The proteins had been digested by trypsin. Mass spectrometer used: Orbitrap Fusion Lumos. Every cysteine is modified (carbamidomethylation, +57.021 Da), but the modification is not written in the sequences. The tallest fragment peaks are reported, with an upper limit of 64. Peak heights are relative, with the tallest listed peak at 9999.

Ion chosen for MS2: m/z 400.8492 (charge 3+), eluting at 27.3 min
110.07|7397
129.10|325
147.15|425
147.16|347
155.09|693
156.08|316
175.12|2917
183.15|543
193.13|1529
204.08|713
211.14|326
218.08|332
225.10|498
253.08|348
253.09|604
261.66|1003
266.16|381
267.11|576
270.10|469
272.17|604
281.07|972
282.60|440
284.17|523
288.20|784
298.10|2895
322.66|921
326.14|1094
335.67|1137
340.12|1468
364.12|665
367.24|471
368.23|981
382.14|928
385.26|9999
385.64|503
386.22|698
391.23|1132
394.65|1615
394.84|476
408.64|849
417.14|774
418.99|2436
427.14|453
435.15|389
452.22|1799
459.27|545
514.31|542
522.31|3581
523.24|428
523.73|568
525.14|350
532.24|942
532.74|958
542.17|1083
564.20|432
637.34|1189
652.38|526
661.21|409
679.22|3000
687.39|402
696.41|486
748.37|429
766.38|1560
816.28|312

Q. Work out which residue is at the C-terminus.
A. Arginine, symbol R.

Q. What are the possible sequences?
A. HCHEDHPIR
Confidence: 99%
Close rivals: none

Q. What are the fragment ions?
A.
110.07	imm. H
175.12	y1
183.15	internal PI-CO
193.13	y3(2+)
211.14	internal PI
218.08	b3(2+)
225.10	internal DH-CO
253.09	internal DH
261.66	y4(2+)
267.11	internal HE
270.10	a2
282.60	b4(2+)
288.20	y2
298.10	b2
340.12	b5(2+)
364.12	internal HED-H2O
367.24	y3-H2O
368.23	y3-NH3
382.14	internal HED
385.26	y3
394.84	p-H2O(3+)
408.64	b6(2+)
417.14	b3-H2O
427.14	internal CHE
435.15	b3
452.22	y7(2+)
522.31	y4
523.24	y8-H2O(2+)
523.73	y8-NH3(2+)
532.24	y8(2+)
532.74	y8(2+) 13C
542.17	internal CHED
564.20	b4
637.34	y5
661.21	b5-H2O
679.22	b5
748.37	y6-H2O
766.38	y6
816.28	b6